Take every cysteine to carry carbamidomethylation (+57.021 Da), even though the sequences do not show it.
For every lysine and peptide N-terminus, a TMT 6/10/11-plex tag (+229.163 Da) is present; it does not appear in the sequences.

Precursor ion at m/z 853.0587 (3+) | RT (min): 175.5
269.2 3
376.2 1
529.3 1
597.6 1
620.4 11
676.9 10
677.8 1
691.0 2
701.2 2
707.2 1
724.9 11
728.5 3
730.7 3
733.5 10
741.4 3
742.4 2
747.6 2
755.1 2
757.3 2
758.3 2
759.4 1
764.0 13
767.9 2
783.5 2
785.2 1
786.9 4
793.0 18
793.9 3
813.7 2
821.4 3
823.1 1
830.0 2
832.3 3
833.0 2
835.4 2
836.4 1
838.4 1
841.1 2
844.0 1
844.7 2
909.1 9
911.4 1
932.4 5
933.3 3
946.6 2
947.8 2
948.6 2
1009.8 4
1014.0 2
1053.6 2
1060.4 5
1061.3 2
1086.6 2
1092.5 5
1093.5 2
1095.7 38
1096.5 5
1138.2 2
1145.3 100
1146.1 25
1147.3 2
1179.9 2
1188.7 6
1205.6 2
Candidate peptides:
* CWEENQYLLCPHSATAVSY (99%)
Modifications: only the fixed ones
Calculated monoisotopic mass: 2556.1616 Da
Error: -2.9 ppm
Matched intensity: 56%
Cleavages seen: 10 of 18
From protein: Threonine synthase-like 2 (Thnsl2, Q5M7T9)
Protein positions: 381-399
Organism: Rattus norvegicus
Order not fixed by the main ion series: C1-Q6, H12-A14, T15-A16
Peaks accounted for:
269.2 3 y2
376.2 1 unassigned
529.3 1 unassigned
597.6 1 unassigned
620.4 11 b7 2+
676.9 10 b8 2+
677.8 1 unassigned
691.0 2 unassigned
701.2 2 unassigned
707.2 1 unassigned
724.9 11 unassigned
728.5 3 unassigned
730.7 3 unassigned
733.5 10 b9 2+
741.4 3 y13 2+
742.4 2 unassigned
747.6 2 unassigned
755.1 2 unassigned
757.3 2 unassigned
758.3 2 unassigned
759.4 1 unassigned
764.0 13 unassigned
767.9 2 unassigned
783.5 2 unassigned
785.2 1 unassigned
786.9 4 unassigned
793.0 18 unassigned
793.9 3 unassigned
813.7 2 b10 2+
821.4 3 unassigned
823.1 1 unassigned
830.0 2 unassigned
832.3 3 unassigned
833.0 2 unassigned
835.4 2 y8
836.4 1 y8 13C
838.4 1 unassigned
841.1 2 unassigned
844.0 1 unassigned
844.7 2 unassigned
909.1 9 unassigned
911.4 1 unassigned
932.4 5 y9
933.3 3 y9 13C
946.6 2 unassigned
947.8 2 unassigned
948.6 2 unassigned
1009.8 4 b14 2+
1014.0 2 unassigned
1053.6 2 unassigned
1060.4 5 unassigned
1061.3 2 unassigned
1086.6 2 b16-H2O 2+
1092.5 5 y10
1093.5 2 y10 13C
1095.7 38 b16 2+
1096.5 5 unassigned
1138.2 2 unassigned
1145.3 100 b17 2+
1146.1 25 unassigned
1147.3 2 unassigned
1179.9 2 unassigned
1188.7 6 b18 2+
1205.6 2 unassigned

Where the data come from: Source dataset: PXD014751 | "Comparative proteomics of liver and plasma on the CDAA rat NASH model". The biological source of the sample is Rattus norvegicus. enzyme=trypsin. Recorded with CID fragmentation (instrument: Orbitrap Fusion Lumos). The fragment scans are low resolution (about ±0.5 m/z).